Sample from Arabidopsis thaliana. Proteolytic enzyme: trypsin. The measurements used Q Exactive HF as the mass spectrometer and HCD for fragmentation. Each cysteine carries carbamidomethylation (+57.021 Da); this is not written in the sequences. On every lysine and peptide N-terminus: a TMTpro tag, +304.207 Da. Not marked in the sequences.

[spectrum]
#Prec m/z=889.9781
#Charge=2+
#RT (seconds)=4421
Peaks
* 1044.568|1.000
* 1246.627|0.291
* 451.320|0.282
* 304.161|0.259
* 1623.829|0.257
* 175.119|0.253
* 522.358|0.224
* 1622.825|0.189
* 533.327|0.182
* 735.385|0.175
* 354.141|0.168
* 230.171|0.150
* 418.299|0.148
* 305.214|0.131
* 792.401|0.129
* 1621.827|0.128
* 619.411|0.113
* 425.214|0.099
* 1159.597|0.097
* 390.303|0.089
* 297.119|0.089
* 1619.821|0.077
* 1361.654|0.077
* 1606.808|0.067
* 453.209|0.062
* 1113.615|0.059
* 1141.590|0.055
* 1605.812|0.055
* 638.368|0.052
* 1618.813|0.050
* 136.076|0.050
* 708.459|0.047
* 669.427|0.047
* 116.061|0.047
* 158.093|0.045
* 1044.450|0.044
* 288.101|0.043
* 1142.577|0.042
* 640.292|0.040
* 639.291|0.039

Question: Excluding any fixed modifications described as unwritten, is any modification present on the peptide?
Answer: Yes, the peptide bears deamidation on N4.

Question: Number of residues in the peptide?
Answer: It contains 14 residues.

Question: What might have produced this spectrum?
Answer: IDSN[Deamidated]GVASALLEER (99%)

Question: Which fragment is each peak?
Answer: 158.093 y1-NH3, 175.119 y1, 304.161 y2, 305.214 whole tag, 390.303 a1, 418.299 b1, 533.327 b2, 735.385 b4, 792.401 b5, 1044.568 y10, 1141.590 y11-H2O, 1142.577 y11-NH3, 1159.597 y11, 1246.627 y12, 1361.654 y13

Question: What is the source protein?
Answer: Mitochondrial import receptor subunit TOM40-1 (TOM40-1, Q9LHE5), residues 267 to 280 (not unique: other genes encoding it, 2).